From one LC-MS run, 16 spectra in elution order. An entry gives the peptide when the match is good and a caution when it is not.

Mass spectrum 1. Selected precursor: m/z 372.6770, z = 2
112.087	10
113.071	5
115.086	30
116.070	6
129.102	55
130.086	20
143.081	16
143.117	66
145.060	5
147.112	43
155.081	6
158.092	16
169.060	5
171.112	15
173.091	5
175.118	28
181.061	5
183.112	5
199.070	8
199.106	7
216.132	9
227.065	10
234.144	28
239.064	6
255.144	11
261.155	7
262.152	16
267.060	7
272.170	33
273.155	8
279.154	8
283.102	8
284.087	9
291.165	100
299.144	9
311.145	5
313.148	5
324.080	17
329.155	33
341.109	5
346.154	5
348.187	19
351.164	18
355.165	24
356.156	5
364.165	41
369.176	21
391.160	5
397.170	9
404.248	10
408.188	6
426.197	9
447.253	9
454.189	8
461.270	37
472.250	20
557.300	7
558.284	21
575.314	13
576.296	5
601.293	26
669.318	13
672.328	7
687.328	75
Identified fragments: {"147.112": "y1", "234.144": "y2", "291.165": "y3", "404.248": "y4", "461.270": "y5", "576.296": "y6", "687.328": "y7", "169.060": "b2", "284.087": "b3", "341.109": "b4", "454.189": "b5", "129.102": "y1-H2O", "130.086": "y1-NH3", "216.132": "y2-H2O", "273.155": "y3-H2O", "558.284": "y6-H2O", "669.318": "y7-H2O", "267.060": "b3-NH3", "324.080": "b4-NH3", "426.197": "a5", "364.165": "precursor-NH3²⁺", "143.117": "internal GI-CO", "145.060": "internal GS", "171.112": "internal GI", "199.070": "internal Q(-nh3)D-CO", "227.065": "internal Q(-nh3)D", "397.170": "internal Q(-nh3)DGI"}
Candidate sequences:
1. GQ(-nh3)DGIGSK, probability 0.75
2. other, probability 0.25

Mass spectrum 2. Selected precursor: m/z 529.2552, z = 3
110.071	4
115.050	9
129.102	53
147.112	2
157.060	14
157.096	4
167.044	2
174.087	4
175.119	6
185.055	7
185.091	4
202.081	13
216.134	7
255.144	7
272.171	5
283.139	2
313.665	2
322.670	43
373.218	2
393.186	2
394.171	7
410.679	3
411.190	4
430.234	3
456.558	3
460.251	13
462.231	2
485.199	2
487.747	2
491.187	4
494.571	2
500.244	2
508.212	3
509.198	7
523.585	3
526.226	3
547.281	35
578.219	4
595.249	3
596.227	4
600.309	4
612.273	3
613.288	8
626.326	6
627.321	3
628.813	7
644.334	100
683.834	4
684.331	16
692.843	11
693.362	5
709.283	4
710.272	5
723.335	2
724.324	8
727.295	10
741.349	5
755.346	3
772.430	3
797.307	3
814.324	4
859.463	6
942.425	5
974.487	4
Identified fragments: {"175.119": "y1", "272.171": "y2", "373.218": "y3", "460.251": "y4", "547.281": "y5", "644.334": "y6", "322.670": "y6²⁺", "772.430": "y7", "859.463": "y8", "430.234": "y8²⁺", "974.487": "y9", "487.747": "y9²⁺", "628.813": "y12²⁺", "692.843": "y13²⁺", "462.231": "y13³⁺", "500.244": "y14³⁺", "202.081": "b2", "612.273": "b6", "727.295": "b7", "814.324": "b8", "942.425": "b9", "255.144": "y2-NH3", "626.326": "y6-H2O", "313.665": "y6-H2O²⁺", "683.834": "y13-H2O²⁺", "684.331": "y13-NH3²⁺", "741.349": "y14-NH3²⁺", "185.055": "b2-NH3", "595.249": "b6-NH3", "709.283": "b7-H2O", "710.272": "b7-NH3", "797.307": "b8-NH3", "174.087": "a2", "523.585": "precursor-NH3³⁺", "157.096": "internal PS-CO", "185.091": "internal PS", "216.134": "internal SK", "283.139": "internal N(-nh3)GK"}
Candidate sequences:
1. SNQN(-nh3)GKDSKPSSTPR, probability 0.70
2. other, probability 0.30

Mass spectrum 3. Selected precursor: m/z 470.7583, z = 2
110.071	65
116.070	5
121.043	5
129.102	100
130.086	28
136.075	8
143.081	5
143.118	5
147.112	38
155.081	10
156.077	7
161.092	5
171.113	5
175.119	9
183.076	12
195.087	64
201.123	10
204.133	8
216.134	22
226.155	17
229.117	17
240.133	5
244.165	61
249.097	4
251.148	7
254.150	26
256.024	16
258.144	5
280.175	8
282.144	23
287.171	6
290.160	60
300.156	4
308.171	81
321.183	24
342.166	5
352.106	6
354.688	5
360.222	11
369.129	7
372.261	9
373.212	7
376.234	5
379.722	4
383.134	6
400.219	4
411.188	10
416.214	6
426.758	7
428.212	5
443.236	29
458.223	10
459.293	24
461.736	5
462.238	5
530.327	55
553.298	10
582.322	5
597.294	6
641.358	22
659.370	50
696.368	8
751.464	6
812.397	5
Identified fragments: {"147.112": "y1", "244.165": "y2", "372.261": "y3", "459.293": "y4", "530.327": "y5", "659.370": "y6", "379.722": "y7²⁺", "183.076": "b2", "282.144": "b3", "411.188": "b4", "129.102": "y1-H2O", "130.086": "y1-NH3", "226.155": "y2-H2O", "641.358": "y6-H2O", "321.183": "y6-H2O²⁺", "155.081": "a2", "254.150": "a3", "287.171": "internal ASK", "300.156": "internal AVE", "416.214": "internal EASK"}
Candidate sequences:
1. (pyro)-EAVEASKPK, probability 0.75
2. other, probability 0.25

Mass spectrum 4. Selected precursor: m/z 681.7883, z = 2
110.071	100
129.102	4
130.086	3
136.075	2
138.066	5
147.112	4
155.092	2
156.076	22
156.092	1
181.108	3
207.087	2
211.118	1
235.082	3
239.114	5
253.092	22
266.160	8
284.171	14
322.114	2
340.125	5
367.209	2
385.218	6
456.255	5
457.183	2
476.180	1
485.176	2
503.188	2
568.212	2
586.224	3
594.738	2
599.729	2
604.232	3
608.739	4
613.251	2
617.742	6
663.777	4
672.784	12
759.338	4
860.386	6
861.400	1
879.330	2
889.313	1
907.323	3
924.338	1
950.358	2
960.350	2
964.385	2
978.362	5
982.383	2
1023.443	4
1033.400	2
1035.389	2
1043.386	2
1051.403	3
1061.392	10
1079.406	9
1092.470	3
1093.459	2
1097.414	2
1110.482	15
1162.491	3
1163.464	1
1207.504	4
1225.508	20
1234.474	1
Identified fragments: {"147.112": "y1", "284.171": "y2", "385.218": "y3", "456.255": "y4", "759.338": "y6", "860.386": "y7", "1023.443": "y8", "1110.482": "y9", "1225.508": "y10", "613.251": "y10²⁺", "253.092": "b2", "340.125": "b3", "503.188": "b4", "604.232": "b5", "907.323": "b7", "978.362": "b8", "1079.406": "b9", "608.739": "b10²⁺", "129.102": "y1-H2O", "130.086": "y1-NH3", "266.160": "y2-H2O", "367.209": "y3-H2O", "1092.470": "y9-H2O", "1093.459": "y9-NH3", "1207.504": "y10-H2O", "235.082": "b2-H2O", "322.114": "b3-H2O", "485.176": "b4-H2O", "586.224": "b5-H2O", "889.313": "b7-H2O", "960.350": "b8-H2O", "1061.392": "b9-H2O", "599.729": "b10-H2O²⁺", "879.330": "a7", "950.358": "a8", "672.784": "precursor-H2O²⁺", "211.118": "internal TH-CO", "239.114": "internal TH", "476.180": "internal TC[+71.0371]EA", "110.071": "imm H", "136.075": "imm Y"}
Candidate sequences:
1. HN[+0.9840]SYTC[+71.0371]EATHK, probability 0.90

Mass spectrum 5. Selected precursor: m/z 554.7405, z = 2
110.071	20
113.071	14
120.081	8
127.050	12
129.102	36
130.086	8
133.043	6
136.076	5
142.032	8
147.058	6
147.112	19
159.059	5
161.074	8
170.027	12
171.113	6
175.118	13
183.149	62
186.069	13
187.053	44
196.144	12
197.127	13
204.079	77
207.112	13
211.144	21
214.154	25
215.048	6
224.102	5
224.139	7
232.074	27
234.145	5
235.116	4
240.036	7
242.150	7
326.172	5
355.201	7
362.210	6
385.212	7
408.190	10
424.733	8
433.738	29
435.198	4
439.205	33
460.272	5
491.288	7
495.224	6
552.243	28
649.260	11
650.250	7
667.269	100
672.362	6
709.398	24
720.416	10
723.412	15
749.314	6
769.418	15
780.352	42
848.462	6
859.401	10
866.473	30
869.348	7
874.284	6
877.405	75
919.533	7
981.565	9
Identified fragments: {"147.112": "y1", "234.145": "y2", "408.190": "y3", "495.224": "y4", "552.243": "y5", "667.269": "y6", "780.352": "y7", "877.405": "y8", "439.205": "y8²⁺", "232.074": "b2", "129.102": "y1-H2O", "130.086": "y1-NH3", "649.260": "y6-H2O", "859.401": "y8-H2O", "204.079": "a2", "183.149": "internal PL-CO", "211.144": "internal PL", "326.172": "internal PLN[+0.9840]"}
Candidate sequences:
1. GC[+71.0371]PLN[+0.9840]GSC[+71.0371]SK, probability 0.90

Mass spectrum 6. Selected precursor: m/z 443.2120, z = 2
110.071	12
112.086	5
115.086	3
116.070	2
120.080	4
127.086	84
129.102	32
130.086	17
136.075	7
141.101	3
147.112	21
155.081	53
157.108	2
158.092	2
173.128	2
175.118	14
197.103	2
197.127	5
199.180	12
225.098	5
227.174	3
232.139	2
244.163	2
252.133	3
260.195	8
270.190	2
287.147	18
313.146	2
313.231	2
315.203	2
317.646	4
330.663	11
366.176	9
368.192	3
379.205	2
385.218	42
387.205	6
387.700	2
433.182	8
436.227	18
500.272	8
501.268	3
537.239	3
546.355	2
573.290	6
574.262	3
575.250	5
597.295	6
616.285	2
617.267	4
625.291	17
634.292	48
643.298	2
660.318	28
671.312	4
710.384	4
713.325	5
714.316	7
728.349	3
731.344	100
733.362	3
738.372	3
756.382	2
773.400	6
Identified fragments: {"175.118": "y1", "232.139": "y2", "537.239": "y4", "634.292": "y5", "317.646": "y5²⁺", "731.344": "y6", "366.176": "y6²⁺", "155.081": "b2", "252.133": "b3", "157.108": "y1-H2O", "158.092": "y1-NH3", "433.182": "y3-NH3", "616.285": "y5-H2O", "617.267": "y5-NH3", "714.316": "y6-NH3", "127.086": "a2", "112.086": "imm R-NH3"}
Candidate sequences:
1. GPPPSW(diox)GR, probability 0.90

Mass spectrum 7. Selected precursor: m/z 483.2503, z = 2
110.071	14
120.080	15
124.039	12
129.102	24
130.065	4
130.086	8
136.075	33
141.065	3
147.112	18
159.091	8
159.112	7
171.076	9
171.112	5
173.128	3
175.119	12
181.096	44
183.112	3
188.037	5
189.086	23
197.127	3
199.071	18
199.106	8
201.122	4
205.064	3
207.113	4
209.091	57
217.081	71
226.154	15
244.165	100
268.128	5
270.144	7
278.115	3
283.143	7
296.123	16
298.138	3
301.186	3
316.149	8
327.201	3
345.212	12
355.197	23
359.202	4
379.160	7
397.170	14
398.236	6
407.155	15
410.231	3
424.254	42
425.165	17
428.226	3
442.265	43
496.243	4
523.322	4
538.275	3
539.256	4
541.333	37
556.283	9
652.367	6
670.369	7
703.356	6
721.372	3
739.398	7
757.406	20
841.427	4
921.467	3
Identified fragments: {"147.112": "y1", "244.165": "y2", "345.212": "y3", "442.265": "y4", "541.333": "y5", "670.369": "y6", "757.406": "y7", "209.091": "b2", "296.123": "b3", "425.165": "b4", "129.102": "y1-H2O", "130.086": "y1-NH3", "226.154": "y2-H2O", "327.201": "y3-H2O", "424.254": "y4-H2O", "523.322": "y5-H2O", "652.367": "y6-H2O", "739.398": "y7-H2O", "278.115": "b3-H2O", "407.155": "b4-H2O", "181.096": "a2", "268.128": "a3", "397.170": "a4", "171.112": "internal PT-CO", "189.086": "internal SE-CO", "197.127": "internal VP", "199.071": "internal SE-H2O", "199.106": "internal PT", "217.081": "internal SE", "298.138": "internal SEV-H2O", "316.149": "internal SEV"}
Candidate sequences:
1. E(-h2o)PSEVPTPK, probability 0.70
2. EPS(-h2o)EVPTPK, probability 0.20
3. other, probability 0.10

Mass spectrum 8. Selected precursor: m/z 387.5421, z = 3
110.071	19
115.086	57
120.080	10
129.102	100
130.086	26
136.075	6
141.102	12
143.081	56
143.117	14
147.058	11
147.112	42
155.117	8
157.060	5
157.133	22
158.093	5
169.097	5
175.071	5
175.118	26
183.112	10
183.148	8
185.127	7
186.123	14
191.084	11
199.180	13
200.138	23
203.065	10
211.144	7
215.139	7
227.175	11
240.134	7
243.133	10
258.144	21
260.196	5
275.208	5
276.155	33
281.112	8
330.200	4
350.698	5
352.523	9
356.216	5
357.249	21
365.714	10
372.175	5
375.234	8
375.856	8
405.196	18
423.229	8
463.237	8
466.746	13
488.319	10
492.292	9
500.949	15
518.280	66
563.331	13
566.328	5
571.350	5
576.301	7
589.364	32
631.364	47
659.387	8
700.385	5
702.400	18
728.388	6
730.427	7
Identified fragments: {"147.112": "y1", "260.196": "y2", "357.249": "y3", "659.387": "y5", "330.200": "y5²⁺", "730.427": "y6", "365.714": "y6²⁺", "423.229": "y7²⁺", "466.746": "y8²⁺", "129.102": "y1-H2O", "130.086": "y1-NH3", "200.138": "a2"}
Candidate sequences:
1. NLSDAC[+71.0371]KPLK via the M+1 peak, probability 0.90

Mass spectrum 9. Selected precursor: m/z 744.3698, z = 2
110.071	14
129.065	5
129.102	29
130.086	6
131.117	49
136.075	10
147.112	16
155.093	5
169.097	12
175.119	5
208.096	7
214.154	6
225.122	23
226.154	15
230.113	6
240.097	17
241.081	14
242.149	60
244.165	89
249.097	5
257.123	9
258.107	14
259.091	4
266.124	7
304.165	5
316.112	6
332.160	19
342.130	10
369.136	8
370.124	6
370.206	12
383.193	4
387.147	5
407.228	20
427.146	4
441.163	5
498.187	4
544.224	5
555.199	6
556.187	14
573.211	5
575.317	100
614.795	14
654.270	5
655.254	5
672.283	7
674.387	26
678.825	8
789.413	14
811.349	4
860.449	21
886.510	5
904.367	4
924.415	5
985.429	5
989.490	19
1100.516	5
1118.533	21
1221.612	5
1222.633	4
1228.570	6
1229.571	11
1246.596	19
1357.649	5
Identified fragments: {"147.112": "y1", "811.349": "y8", "924.415": "y9", "1221.612": "y12", "266.124": "b2", "129.102": "y1-H2O", "130.086": "y1-NH3", "249.097": "b2-NH3", "110.071": "imm H"}
Candidate sequences:
1. HQVVVISGMTGC[+71.0371]GK via the M+1 peak, probability 0.20
2. HQ[+0.9840]VVVISGMTGC[+71.0371]GK, probability 0.15
3. other, probability 0.65

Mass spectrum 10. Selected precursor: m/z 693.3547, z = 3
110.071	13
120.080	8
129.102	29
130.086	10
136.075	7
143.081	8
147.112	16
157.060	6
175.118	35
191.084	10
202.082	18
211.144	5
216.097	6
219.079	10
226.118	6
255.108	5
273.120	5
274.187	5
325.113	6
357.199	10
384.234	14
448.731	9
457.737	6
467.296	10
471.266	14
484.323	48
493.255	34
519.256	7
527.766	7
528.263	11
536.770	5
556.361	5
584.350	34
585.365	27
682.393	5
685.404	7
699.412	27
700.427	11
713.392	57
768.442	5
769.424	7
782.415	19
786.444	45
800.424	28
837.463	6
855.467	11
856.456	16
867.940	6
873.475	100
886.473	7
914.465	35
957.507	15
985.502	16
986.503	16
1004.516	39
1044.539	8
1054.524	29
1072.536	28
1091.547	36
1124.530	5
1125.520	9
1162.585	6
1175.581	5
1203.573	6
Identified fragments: {"175.118": "y1", "274.187": "y2", "484.323": "y4", "585.365": "y5", "699.412": "y6", "786.444": "y7", "873.475": "y8", "1004.516": "y9", "1091.547": "y10", "1162.585": "y11", "384.234": "b3", "471.266": "b4", "584.350": "b5", "713.392": "b6", "357.199": "b6²⁺", "800.424": "b7", "914.465": "b8", "457.737": "b8²⁺", "985.502": "b9", "493.255": "b9²⁺", "1072.536": "b10", "536.770": "b10²⁺", "1203.573": "b11", "467.296": "y4-NH3", "682.393": "y6-NH3", "769.424": "y7-NH3", "855.467": "y8-H2O", "856.456": "y8-NH3", "986.503": "y9-H2O", "782.415": "b7-H2O", "448.731": "b8-H2O²⁺", "1054.524": "b10-H2O", "527.766": "b10-H2O²⁺", "528.263": "b10-NH3²⁺", "886.473": "a8", "957.507": "a9", "1044.539": "a10", "1175.581": "a11", "191.084": "internal SM-CO", "202.082": "internal SN", "211.144": "internal PL", "216.097": "internal NT", "219.079": "internal SM", "255.108": "internal SNA-H2O", "273.120": "internal SNA"}
Candidate sequences:
1. RQVSLESNASMSSNTPLVR via the M+2 peak, probability 0.99

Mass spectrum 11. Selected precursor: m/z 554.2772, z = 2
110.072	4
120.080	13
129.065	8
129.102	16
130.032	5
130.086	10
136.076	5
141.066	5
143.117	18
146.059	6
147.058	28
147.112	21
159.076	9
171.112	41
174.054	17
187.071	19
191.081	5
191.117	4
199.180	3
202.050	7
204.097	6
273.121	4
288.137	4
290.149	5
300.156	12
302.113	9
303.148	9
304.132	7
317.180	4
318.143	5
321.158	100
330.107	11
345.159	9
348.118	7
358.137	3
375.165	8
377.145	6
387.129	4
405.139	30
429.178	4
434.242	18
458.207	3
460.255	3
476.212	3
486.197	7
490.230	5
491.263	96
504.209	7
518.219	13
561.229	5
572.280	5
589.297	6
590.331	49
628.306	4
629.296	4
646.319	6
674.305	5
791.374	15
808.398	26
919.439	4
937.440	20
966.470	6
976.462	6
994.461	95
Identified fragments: {"147.112": "y1", "321.158": "y2", "434.242": "y3", "491.263": "y4", "590.331": "y5", "808.398": "y6", "937.440": "y7", "994.461": "y8", "171.112": "b2", "300.156": "b3", "518.219": "b4", "129.102": "y1-H2O", "130.086": "y1-NH3", "303.148": "y2-H2O", "304.132": "y2-NH3", "791.374": "y6-NH3", "919.439": "y7-H2O", "143.117": "a2", "490.230": "a4", "159.076": "internal GE-CO", "187.071": "internal GE", "288.137": "internal LC[+71.0371]", "290.149": "internal W[+31.9898]V-CO", "318.143": "internal W[+31.9898]V", "330.107": "internal EW[+31.9898]-H2O", "345.159": "internal GLC[+71.0371]", "348.118": "internal EW[+31.9898]", "375.165": "internal W[+31.9898]VG", "387.129": "internal GEW[+31.9898]-H2O", "405.139": "internal GEW[+31.9898]", "504.209": "internal GEW[+31.9898]V"}
Candidate sequences:
1. LGEW[+31.9898]VGLC[+71.0371]K, probability 0.40
2. other, probability 0.60

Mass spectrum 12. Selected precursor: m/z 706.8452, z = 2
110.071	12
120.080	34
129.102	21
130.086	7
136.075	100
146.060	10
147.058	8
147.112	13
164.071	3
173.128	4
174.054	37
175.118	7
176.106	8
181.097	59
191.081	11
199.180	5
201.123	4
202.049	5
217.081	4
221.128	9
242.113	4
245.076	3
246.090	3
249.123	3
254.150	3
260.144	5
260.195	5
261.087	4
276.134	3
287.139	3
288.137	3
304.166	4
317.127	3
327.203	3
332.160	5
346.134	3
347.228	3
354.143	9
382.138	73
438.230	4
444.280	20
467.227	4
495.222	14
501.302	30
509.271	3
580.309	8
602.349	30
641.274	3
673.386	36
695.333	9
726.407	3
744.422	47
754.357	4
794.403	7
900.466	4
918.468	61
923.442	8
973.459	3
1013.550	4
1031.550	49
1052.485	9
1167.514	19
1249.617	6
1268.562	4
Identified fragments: {"147.112": "y1", "260.195": "y2", "347.228": "y3", "444.280": "y4", "501.302": "y5", "602.349": "y6", "673.386": "y7", "744.422": "y8", "918.468": "y9", "1031.550": "y10", "1249.617": "y11", "382.138": "b2", "495.222": "b3", "129.102": "y1-H2O", "130.086": "y1-NH3", "726.407": "y8-H2O", "900.466": "y9-H2O", "1013.550": "y10-H2O", "354.143": "a2", "467.227": "a3", "173.128": "internal SI-CO", "201.123": "internal SI", "242.113": "internal GPS", "246.090": "internal C[+71.0371]A", "260.144": "internal LC[+71.0371]-CO", "288.137": "internal LC[+71.0371]", "304.166": "internal W[+31.9898]L-CO", "317.127": "internal C[+71.0371]AA", "332.160": "internal W[+31.9898]L", "136.075": "imm Y"}
Candidate sequences:
1. YW[+31.9898]LC[+71.0371]AATGPSIK, probability 0.40
2. other, probability 0.60

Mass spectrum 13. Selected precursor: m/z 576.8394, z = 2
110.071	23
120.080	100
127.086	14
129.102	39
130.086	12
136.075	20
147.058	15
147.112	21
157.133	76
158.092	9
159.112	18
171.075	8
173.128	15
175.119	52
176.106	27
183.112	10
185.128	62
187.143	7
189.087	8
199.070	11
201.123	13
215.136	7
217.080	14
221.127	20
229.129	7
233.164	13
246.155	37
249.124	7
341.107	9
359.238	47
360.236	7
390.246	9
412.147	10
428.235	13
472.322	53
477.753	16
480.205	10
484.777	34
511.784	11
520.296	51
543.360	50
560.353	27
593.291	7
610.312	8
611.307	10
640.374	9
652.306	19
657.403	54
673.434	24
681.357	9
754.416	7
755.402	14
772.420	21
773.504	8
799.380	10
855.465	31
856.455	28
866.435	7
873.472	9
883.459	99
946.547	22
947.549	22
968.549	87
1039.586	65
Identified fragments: {"175.119": "y1", "246.155": "y2", "359.238": "y3", "472.322": "y4", "543.360": "y5", "657.403": "y6", "855.465": "y8", "428.235": "y8²⁺", "968.549": "y9", "484.777": "y9²⁺", "1039.586": "y10", "520.296": "y10²⁺", "185.128": "b2", "610.312": "b6", "681.357": "b7", "158.092": "y1-NH3", "229.129": "y2-NH3", "640.374": "y6-NH3", "754.416": "y7-H2O", "755.402": "y7-NH3", "511.784": "y10-NH3²⁺", "593.291": "b6-NH3", "157.133": "a2", "171.075": "internal T(-h2o)D-CO", "199.070": "internal T(-h2o)D"}
Candidate sequences:
1. IALT(-h2o)DNALIAR, probability 0.85
2. IALTD(-h2o)NALIAR, probability 0.05

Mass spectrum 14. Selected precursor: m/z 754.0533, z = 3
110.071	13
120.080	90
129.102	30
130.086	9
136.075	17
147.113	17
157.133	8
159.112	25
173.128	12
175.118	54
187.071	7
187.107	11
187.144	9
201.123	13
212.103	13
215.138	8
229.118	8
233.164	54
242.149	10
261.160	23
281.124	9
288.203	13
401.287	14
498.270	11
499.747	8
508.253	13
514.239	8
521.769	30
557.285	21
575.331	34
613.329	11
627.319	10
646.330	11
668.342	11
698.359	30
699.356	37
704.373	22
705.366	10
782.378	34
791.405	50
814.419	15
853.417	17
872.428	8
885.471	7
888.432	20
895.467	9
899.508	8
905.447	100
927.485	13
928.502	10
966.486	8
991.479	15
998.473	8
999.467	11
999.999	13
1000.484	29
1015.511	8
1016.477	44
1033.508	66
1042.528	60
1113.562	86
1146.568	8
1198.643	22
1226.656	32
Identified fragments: {"175.118": "y1", "288.203": "y2", "401.287": "y3", "575.331": "y4", "704.373": "y5", "791.405": "y6", "905.447": "y7", "1033.508": "y8", "885.471": "y15²⁺", "999.999": "y17²⁺", "261.160": "b2", "646.330": "b5", "814.419": "b7", "1042.528": "b9", "521.769": "b9²⁺", "1113.562": "b10", "557.285": "b10²⁺", "1226.656": "b11", "888.432": "y7-NH3", "1015.511": "y8-H2O", "1016.477": "y8-NH3", "508.253": "y8-H2O²⁺", "991.479": "y17-NH3²⁺", "233.164": "a2", "187.071": "internal DA", "201.123": "internal ID-CO", "229.118": "internal ID", "242.149": "internal LQ", "120.080": "imm F"}
Candidate sequences:
1. FLNDRPAIDALQNSEC[+71.0371]LIR via the M+1 peak, probability 0.90

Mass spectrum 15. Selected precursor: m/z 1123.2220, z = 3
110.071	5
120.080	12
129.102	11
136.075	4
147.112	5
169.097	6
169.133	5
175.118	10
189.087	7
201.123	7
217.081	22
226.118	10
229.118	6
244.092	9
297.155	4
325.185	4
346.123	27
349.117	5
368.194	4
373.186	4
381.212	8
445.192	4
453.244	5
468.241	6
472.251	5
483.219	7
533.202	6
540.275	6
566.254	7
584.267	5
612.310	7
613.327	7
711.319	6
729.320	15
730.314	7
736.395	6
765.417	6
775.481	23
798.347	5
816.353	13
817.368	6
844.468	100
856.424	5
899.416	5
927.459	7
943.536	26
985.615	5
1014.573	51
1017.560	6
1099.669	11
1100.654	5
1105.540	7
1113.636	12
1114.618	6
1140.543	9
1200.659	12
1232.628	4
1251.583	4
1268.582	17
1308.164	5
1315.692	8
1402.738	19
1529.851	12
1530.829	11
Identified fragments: {"175.118": "y1", "844.468": "y8", "943.536": "y9", "1014.573": "y10", "1113.636": "y11", "1200.659": "y12", "1315.692": "y13", "1402.738": "y14", "349.117": "b3", "533.202": "b5", "729.320": "b7", "816.353": "b8", "1140.543": "b11", "1268.582": "b12", "1105.540": "y22-NH3²⁺", "711.319": "b7-H2O", "798.347": "b8-H2O", "1251.583": "b12-NH3", "169.097": "internal PA", "189.087": "internal DT-CO", "201.123": "internal IS", "217.081": "internal DT", "226.118": "internal PQ", "297.155": "internal PQA", "325.185": "internal PQV", "368.194": "internal PQAA", "381.212": "internal PSPV", "453.244": "internal PQVQ", "468.241": "internal PSPVS", "483.219": "internal PQAAD", "584.267": "internal PQAADT"}
Candidate sequences:
1. SC[+71.0371]SPSPVSPQVQPQAADTISDSVAVPASLLGMR via the M+1 peak, probability 0.90

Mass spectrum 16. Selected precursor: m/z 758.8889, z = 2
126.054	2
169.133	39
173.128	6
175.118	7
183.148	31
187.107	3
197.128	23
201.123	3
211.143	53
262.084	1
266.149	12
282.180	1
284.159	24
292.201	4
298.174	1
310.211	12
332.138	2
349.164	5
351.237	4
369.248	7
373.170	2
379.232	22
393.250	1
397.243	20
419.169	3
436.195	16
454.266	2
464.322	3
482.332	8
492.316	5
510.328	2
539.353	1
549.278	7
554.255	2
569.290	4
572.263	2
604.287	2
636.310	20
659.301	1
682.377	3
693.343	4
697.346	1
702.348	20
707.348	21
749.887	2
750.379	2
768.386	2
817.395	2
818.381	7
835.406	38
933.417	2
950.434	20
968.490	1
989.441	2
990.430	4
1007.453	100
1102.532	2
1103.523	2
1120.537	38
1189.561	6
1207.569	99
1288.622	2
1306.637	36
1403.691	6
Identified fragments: {"175.118": "y1", "349.164": "y2", "436.195": "y3", "549.278": "y4", "636.310": "y5", "707.348": "y6", "835.406": "y7", "950.434": "y8", "1007.453": "y9", "1120.537": "y10", "1207.569": "y11", "604.287": "y11²⁺", "1306.637": "y12", "1403.691": "y13", "702.348": "y13²⁺", "211.143": "b2", "310.211": "b3", "397.243": "b4", "510.328": "b5", "682.377": "b7", "332.138": "y2-NH3", "419.169": "y3-NH3", "817.395": "y7-H2O", "818.381": "y7-NH3", "989.441": "y9-H2O", "990.430": "y9-NH3", "1102.532": "y10-H2O", "1189.561": "y11-H2O", "1288.622": "y12-H2O", "693.343": "y13-H2O²⁺", "292.201": "b3-H2O", "379.232": "b4-H2O", "492.316": "b5-H2O", "183.148": "a2", "369.248": "a4", "482.332": "a5", "749.887": "precursor-H2O²⁺", "750.379": "precursor-NH3²⁺", "169.133": "internal PV-CO", "173.128": "internal SL-CO", "187.107": "internal VS", "197.128": "internal PV", "201.123": "internal SL", "262.084": "internal SC[+71.0371]", "266.149": "internal PVS-H2O", "284.159": "internal PVS", "373.170": "internal SLGD", "454.266": "internal PVSLG", "569.290": "internal PVSLGD"}
Candidate sequences:
1. LPVSLGDQASISC[+71.0371]R, probability 0.90

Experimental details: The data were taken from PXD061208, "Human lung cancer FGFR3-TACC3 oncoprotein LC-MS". Source species: Homo sapiens. Conditions of this sample: strain: A549; material: cell lysate immunoprecipitate; genotype: FGFR3 overexpression; extract: anti-FLAG immunoprecipitation. The peptides result from digestion with trypsin. Note that the data were acquired on Orbitrap Exploris 480 with HCD fragmentation.